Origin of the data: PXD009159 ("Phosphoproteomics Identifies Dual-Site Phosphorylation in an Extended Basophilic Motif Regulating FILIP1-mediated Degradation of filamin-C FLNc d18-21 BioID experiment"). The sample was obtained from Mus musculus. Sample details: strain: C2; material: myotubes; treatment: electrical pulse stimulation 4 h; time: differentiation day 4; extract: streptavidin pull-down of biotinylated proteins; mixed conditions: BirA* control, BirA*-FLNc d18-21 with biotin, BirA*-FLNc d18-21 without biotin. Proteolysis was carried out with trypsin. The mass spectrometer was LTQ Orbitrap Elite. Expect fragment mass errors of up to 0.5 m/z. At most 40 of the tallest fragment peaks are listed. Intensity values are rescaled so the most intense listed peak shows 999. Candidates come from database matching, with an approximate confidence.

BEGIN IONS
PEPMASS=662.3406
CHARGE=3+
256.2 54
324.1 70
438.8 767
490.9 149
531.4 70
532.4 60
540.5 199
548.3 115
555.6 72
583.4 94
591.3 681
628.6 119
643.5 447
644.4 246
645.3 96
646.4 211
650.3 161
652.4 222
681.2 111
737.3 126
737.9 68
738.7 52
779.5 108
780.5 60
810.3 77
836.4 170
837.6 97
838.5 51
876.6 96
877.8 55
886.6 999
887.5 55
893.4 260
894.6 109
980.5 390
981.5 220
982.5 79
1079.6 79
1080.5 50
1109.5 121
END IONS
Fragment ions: y6 583.4, y8 +PV 779.5, y9 +P 876.6, y9++ 438.8, y14++ 681.2, y17++ +PFR(+10) 886.6, y17+++ 591.3, b8 893.4, b9 +S 980.5, b9++ 490.9, b10 +E 1109.5, b10++ 555.6, b12++ +PP 652.4, b14++ +VA 737.3, b12-H2O++ 643.5, y8 M+1 780.5, y9 M+1 877.8, b8 M+1 894.6, b9 M+1 981.5
Putative IDs:
  VNPFR(+10)PGDSEPPVAAGAQR(+10) (prob. 99%)
Modifications: a heavy SILAC label on R5 and a heavy SILAC label on R19; Molecular formula: C73[13C]12H133N19[15N]8O27; Calculated mass: 1984.0030 Da; Precursor mass error: -1.5 ppm; Share of listed intensity explained: 70%; From protein: Zyxin (Zyx, Q62523)